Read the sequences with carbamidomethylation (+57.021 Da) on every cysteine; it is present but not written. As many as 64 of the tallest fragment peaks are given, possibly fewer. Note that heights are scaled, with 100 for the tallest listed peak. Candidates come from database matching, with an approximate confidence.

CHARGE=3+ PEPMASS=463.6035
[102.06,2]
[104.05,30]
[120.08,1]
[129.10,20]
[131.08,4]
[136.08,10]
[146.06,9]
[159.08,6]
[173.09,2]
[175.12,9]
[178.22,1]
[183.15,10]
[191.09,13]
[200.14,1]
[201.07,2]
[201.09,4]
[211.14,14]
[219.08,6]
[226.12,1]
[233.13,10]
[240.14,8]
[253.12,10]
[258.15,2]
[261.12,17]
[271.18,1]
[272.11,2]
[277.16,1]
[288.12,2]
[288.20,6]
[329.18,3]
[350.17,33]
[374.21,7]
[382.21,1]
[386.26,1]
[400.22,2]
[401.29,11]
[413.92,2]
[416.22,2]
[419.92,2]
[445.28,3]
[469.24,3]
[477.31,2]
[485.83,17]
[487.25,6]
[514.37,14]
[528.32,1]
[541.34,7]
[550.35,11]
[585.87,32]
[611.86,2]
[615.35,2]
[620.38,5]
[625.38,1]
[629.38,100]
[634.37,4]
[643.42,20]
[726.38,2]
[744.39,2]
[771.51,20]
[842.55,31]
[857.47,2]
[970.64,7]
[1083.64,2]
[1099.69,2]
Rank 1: MSAEKAKEIILR 99%
PTMs: none; Formula: C60H109N17O18S; Calculated monoisotopic mass: 1387.7857 Da; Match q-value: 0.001; Neutral mass: 1387.789 Da
Identified fragments: y1 at 175.12, y2 at 288.20, y3 at 401.29, y4 at 514.37, y5 at 643.42, y6 at 771.51, y6^2 at 386.26, y7 at 842.55, y8 at 970.64, y8^2 at 485.83, y9 at 1099.69, y9^2 at 550.35, y10^2 at 585.87, y11^2 at 629.38, y11^3 at 419.92, b2 at 219.08, y2-17 at 271.18, y8-17^2 at 477.31, y9-18^2 at 541.34, y11-18^2 at 620.38, b2-18 at 201.07, b3-18 at 272.11, a2 at 191.09, int SA-28 at 131.08, int SA at 159.08, int AE-28 at 173.09, int KA at 200.14, int AE at 201.09, int EK-18 at 240.14, int EK at 258.15, int SAE at 288.12, int AEK at 329.18, int AEKA at 400.22, int SAEK at 416.22, immonium E at 102.06, immonium M at 104.05

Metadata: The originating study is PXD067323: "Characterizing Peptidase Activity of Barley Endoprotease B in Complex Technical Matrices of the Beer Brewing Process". Species listed for the study: Hordeum vulgare subsp. vulgare and Komagataella phaffii. Peptides analyzed as is, no protease digest. Acquisition details: instrument Orbitrap Fusion Lumos, fragmentation HCD.